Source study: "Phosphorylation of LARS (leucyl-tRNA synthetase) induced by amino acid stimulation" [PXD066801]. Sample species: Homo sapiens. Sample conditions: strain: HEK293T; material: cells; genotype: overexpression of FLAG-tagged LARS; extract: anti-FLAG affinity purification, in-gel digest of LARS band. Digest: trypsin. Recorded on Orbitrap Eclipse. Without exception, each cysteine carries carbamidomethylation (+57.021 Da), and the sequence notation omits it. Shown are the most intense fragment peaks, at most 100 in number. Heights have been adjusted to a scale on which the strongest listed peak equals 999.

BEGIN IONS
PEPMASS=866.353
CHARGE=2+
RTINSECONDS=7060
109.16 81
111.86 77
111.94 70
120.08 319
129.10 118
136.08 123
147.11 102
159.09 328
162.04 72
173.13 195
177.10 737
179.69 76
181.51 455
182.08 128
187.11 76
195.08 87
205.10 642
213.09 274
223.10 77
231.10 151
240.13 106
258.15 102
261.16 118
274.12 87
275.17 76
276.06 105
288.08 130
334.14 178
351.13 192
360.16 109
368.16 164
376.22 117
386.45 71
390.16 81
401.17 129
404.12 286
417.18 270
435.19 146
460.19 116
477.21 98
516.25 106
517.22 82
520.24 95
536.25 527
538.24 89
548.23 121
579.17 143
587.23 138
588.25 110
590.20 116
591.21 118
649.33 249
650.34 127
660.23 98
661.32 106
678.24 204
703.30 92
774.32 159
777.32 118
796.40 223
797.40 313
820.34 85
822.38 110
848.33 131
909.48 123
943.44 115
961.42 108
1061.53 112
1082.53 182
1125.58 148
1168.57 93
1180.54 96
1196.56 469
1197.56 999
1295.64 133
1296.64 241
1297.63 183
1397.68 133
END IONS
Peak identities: y1 at 182.08, y2 at 368.16, b5 at 579.17, b6 at 678.24, b7 at 777.32, b8 at 848.33, b9 at 961.42, b6-H2O at 660.23, Y immonium at 136.08, W immonium at 159.09
Plausible peptides: {"SSDECVVALCDQWY": 0.90}
Mods: only the fixed ones
Share of listed intensity explained: 11%
Bonds covered: 7 of 13
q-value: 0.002
Organism: Homo sapiens